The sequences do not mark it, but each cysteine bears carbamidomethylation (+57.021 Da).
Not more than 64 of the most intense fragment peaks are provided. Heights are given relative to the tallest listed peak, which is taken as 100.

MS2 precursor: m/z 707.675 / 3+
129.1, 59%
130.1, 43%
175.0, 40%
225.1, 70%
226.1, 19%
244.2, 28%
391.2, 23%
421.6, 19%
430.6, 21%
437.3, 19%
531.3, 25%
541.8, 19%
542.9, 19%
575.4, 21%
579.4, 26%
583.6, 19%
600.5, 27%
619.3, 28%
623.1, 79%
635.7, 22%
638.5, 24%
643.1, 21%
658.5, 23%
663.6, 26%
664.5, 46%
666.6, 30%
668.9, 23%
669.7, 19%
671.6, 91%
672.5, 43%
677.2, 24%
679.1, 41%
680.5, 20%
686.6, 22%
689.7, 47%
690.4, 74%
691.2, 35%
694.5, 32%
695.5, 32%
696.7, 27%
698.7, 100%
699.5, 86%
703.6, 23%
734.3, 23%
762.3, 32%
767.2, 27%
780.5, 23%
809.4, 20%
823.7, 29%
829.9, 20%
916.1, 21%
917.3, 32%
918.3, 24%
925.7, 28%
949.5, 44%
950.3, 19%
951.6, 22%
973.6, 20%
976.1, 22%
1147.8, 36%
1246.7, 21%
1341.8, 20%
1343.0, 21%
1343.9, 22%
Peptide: SHGYM[Oxidation]STPPPVKEYLQDR
Probability correct: 0.99
Could also be: none close
PTMs: oxidation on M5
Cleavages seen: 8 of 17
Neutral mass: 2120.003 Da
Order taken from the database: S1-H2, G3-T7, P10-V11, K12-E13, L15-D17
Annotated peaks:
ion	m/z
y1	175.0
b2	225.1
y4	531.3
y10(2+)	623.1
y11(2+)	671.6
y5	694.5
b7-H2O	762.3
b7	780.5
y7	951.6
y9	1147.8
y11	1341.8
y11 isotope	1343.0

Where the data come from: Protease: trypsin. The instrument in this experiment was Orbitrap Eclipse. Fragment masses are of low resolution, good to about 0.5 m/z.